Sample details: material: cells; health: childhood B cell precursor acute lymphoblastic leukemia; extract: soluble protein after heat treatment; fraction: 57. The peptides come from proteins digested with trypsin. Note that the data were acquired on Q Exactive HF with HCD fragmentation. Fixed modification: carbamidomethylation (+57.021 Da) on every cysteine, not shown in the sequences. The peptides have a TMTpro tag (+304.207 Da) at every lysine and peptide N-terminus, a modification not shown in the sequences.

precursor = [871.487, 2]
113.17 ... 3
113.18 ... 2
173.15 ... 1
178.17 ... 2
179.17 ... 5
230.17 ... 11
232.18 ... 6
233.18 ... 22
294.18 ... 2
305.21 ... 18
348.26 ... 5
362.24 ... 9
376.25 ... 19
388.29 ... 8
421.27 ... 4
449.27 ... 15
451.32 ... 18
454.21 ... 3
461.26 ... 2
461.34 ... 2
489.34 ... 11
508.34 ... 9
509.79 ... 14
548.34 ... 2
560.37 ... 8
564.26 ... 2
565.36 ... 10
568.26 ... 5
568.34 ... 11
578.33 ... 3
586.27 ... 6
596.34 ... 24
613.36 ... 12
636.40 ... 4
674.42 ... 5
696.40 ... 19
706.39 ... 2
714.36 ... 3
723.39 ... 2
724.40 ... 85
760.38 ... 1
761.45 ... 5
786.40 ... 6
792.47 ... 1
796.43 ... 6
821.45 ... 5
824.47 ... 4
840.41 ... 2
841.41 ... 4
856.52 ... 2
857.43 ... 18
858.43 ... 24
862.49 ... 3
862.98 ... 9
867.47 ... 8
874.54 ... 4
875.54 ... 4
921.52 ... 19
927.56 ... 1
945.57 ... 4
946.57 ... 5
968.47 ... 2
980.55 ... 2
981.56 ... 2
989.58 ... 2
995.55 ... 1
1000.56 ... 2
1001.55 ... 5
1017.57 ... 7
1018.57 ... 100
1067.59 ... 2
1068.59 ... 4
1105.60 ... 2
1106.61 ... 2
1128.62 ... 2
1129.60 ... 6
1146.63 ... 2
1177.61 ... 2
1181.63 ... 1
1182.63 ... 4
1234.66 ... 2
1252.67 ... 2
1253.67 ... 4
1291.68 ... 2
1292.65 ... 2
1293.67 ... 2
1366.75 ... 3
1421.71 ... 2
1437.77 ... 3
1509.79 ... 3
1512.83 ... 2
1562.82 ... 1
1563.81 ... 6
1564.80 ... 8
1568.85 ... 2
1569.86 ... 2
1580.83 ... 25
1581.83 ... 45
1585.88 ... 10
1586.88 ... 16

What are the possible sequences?
GSFQPPVCNK, confident

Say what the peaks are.
y6 = 1018.57; b4 = 724.40; b3 = 596.34; a4 = 696.40; y5 = 921.52; intact tag = 305.21; y1 = 451.32; b2 = 449.27; y6^2+ = 509.79; a3 = 568.34; y2 = 565.36; b1 = 362.24; b7 = 1017.57; y7-NH3 = 1129.60; y6-NH3 = 1001.55; b5 = 821.45; int. PPVCN = 568.26; y4 = 824.47; a2 = 421.27; int. PPVC = 454.21; b3-H2O = 578.33; y2-NH3 = 548.34; a7 = 989.58; y5^2+ = 461.26; int. PPV = 294.18; b4-H2O = 706.39; b8 = 1177.61; y7 = 1146.63

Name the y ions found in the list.
y1, y2, y4, y5, y6 and y7.

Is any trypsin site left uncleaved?
None.

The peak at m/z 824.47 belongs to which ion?
The ion observed at m/z 824.47 is y4. It represents the last 4 residues (VCNK), charge 1+.

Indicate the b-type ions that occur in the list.
b1, b2, b3, b4, b5, b7 and b8.